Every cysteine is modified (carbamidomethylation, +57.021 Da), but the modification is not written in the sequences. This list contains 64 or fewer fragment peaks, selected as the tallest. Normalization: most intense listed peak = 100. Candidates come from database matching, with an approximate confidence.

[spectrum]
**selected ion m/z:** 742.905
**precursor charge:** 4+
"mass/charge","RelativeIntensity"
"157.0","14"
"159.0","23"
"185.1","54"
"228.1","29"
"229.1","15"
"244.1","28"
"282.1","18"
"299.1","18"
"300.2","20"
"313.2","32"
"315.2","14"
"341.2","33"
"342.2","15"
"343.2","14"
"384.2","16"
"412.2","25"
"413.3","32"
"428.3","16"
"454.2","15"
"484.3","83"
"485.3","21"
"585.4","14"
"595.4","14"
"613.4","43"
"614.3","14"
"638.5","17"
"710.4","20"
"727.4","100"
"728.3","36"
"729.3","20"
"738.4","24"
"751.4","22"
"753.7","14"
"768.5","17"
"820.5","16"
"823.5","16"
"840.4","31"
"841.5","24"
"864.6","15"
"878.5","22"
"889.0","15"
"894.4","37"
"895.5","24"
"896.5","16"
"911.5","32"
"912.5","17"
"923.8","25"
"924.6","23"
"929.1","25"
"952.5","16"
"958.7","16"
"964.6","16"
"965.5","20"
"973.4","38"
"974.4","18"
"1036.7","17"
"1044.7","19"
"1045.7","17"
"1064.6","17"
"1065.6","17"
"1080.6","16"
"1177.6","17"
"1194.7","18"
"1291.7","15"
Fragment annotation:
185.1 y1
300.2 y2
413.3 y3
484.3 y4
613.4 y5
727.4 y6
840.4 y7
911.5 y8
1194.7 y11
1044.7 y20(2+)
228.1 b3
341.2 b4
454.2 b5
768.5 b8
923.8 b19(2+)
973.4 b20(2+)
595.4 y5-H2O
823.5 y7-NH3
1177.6 y11-NH3
751.4 b8-NH3
313.2 a4
894.4 y17(2+) or y8-NH3
738.4 precursor-H2O(4+)
485.3 y4+i
614.3 y5+i
728.3 y6+i
912.5 y8+i
Proposed peptide: IGGILANELSVDEAALHAAVIAINEAIDR(+10), 0.99
Modifications: a heavy SILAC label on R29 | Theoretical neutral mass: 2967.5905 Da | From protein: Ras GTPase-activating-like protein IQGAP1 (IQGAP1, P46940) | Species: Homo sapiens | Residues whose order the peaks leave open: I1-G3, A6-E8, S10-A18

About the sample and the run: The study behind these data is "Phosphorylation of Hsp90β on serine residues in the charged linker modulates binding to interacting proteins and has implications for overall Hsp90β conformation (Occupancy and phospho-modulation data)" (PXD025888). The origin of the sample is Homo sapiens. Acquisition was done on Orbitrap Fusion. Low-resolution MS/MS; allow 0.5 m/z on fragment masses.